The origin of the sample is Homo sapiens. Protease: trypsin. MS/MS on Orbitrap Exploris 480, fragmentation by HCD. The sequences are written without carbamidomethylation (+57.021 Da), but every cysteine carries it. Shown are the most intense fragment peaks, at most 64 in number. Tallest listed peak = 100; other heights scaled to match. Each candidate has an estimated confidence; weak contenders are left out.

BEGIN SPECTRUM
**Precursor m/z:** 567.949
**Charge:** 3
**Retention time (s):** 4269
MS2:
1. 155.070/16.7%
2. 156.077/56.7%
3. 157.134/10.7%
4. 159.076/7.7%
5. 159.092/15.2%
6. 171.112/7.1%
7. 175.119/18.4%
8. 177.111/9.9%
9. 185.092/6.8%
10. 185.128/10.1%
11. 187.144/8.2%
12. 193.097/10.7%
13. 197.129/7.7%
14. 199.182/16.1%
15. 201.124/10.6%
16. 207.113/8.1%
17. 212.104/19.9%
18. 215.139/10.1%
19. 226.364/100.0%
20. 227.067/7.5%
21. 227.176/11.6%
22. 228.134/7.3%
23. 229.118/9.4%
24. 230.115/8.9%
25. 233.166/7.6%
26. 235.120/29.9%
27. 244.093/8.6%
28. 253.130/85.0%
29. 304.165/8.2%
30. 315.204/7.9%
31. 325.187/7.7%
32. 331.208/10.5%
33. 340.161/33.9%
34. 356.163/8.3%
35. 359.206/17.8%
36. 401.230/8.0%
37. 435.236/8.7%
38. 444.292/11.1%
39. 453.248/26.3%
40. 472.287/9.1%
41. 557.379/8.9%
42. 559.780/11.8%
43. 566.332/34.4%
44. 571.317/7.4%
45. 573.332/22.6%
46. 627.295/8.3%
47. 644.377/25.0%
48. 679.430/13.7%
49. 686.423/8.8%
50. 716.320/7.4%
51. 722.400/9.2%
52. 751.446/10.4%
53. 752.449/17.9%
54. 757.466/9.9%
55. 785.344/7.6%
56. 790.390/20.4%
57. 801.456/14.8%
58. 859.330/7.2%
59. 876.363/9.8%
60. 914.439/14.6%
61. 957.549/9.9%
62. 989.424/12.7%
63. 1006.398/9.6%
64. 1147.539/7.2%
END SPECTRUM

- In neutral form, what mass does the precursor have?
  The calculation (m/z − 1.00728) × 3 returns 1700.825 Da.

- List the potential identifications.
  ASALNSGDCFLLLSPH
P(correct): 0.99

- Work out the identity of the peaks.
  156.077 = y1, 159.076 = b2, 212.104 = b3-18, 230.115 = b3, 235.120 = y2-18, 253.130 = y2, 325.187 = b4-18, 331.208 = y6-18^2+, 340.161 = y3, 435.236 = y4-18, 453.248 = y4, 566.332 = y5, 716.320 = b8, 859.330 = b9-17, 876.363 = b9, 1006.398 = b10-17

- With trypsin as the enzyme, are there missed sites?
  None present.